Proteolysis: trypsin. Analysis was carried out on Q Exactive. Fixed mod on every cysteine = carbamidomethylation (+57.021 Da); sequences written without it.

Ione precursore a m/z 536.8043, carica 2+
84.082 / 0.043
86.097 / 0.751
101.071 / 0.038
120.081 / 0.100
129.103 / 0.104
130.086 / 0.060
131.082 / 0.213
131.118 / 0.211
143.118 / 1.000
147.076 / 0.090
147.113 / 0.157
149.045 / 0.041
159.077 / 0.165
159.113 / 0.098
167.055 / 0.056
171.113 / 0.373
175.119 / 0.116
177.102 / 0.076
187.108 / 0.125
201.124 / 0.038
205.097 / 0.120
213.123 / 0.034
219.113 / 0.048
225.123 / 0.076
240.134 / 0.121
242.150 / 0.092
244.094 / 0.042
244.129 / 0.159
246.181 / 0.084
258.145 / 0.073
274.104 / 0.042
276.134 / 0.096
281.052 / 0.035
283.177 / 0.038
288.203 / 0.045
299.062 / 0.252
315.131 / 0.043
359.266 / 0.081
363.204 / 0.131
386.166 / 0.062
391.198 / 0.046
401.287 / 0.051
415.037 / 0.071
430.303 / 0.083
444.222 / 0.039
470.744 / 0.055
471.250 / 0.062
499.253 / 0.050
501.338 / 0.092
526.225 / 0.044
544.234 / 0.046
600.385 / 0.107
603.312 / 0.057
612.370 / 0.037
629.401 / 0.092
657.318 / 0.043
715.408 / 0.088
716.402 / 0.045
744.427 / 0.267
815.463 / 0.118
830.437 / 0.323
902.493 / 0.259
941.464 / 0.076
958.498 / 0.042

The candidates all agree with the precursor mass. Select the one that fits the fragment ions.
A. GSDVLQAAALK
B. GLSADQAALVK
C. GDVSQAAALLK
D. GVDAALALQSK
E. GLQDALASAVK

Answer: B
Per candidate, the matched b and y ions number 1 for A, 11 for B, 1 for C, 1 for D and 4 for E.

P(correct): 99%
Matched peaks: y1 147.11, y2 246.18, y3 359.27, y4 430.30, y5 501.34, y6 629.40, y7 744.43, y8 815.46, y9 902.49, b2 171.11, b3 258.15, y1-H2O 129.10, y1-NH3 130.09, y6-NH3 612.37, b3-H2O 240.13, a2 143.12, int(SA-CO) 131.08, int(SA) 159.08, int(LS) 201.12, int(DQ) 244.09, int(SAD) 274.10, int(ADQ) 315.13, int(ADQA) 386.17, Imm-K-NH3 84.08, Imm-L/I 86.10, Imm-Q 101.07